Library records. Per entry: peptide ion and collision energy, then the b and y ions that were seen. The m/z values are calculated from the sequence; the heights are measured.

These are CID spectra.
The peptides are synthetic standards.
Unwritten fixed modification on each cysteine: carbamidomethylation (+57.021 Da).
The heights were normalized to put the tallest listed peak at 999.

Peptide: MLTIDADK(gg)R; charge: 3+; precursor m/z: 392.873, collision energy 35
175.119	180	y1
209.132	180	y2²⁺
245.132	250	b2
266.646	110	y3²⁺
302.164	400	y4²⁺
346.180	80	b3
359.678	150	y5²⁺
416.220	120	y6²⁺
417.257	619	y2
459.264	60	b4
466.743	999	y7²⁺
501.750	90	b8²⁺
523.285	929	y8²⁺
532.284	569	y3
574.291	100	b5
603.321	50	y4
645.328	120	b6
718.348	220	y5
760.355	20	b7
831.432	20	y6

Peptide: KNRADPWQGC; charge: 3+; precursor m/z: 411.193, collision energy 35
179.048	350	y1
236.070	380	y2
293.159	220	b5²⁺
364.129	40	y3
399.246	180	b3
434.725	210	b7²⁺
498.754	959	b8²⁺
527.265	999	b9²⁺
585.310	30	b5
647.261	40	y5

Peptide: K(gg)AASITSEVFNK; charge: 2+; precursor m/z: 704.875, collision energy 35
261.156	90	y2
314.182	250	b2
385.219	340	b3
408.224	250	y3
451.733	10	b8²⁺
469.253	10	y8²⁺
472.251	150	b4
501.267	20	b9²⁺
507.293	210	y4
574.801	30	b10²⁺
583.806	20	y11²⁺
585.336	380	b5
631.822	40	b11²⁺
636.335	90	y5
686.383	270	b6
723.367	200	y6
773.415	40	b7
824.415	739	y7
902.458	150	b8
937.499	310	y8
1001.526	260	b9
1024.531	699	y9
1095.568	999	y10
1148.595	170	b10
1166.605	100	y11
1262.638	70	b11

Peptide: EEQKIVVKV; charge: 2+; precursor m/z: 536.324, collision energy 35
246.181	856	y2
345.250	428	y3
407.281	571	y7²⁺
444.318	571	y4
471.803	285	y8²⁺
477.785	999	b8²⁺
557.402	285	y5
628.330	143	b5
685.497	285	y6
727.398	428	b6
813.556	285	y7
826.467	999	b7

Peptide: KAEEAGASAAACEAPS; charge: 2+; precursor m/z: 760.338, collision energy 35
274.140	30	y3
458.225	30	b4
529.262	50	b5
559.251	20	b12²⁺
563.213	70	y5
586.283	20	b6
623.772	70	b13²⁺
634.250	60	y6
657.320	140	b7
659.291	290	b14²⁺
705.287	60	y7
707.817	80	b15²⁺
744.352	40	b8
776.324	30	y8
815.389	130	b9
863.356	90	y9
886.427	150	b10
934.393	10	y10
957.464	170	b11
991.415	40	y11
1062.452	30	y12
1117.494	60	b12
1191.495	20	y13
1246.537	140	b13
1317.574	999	b14
1320.537	20	y14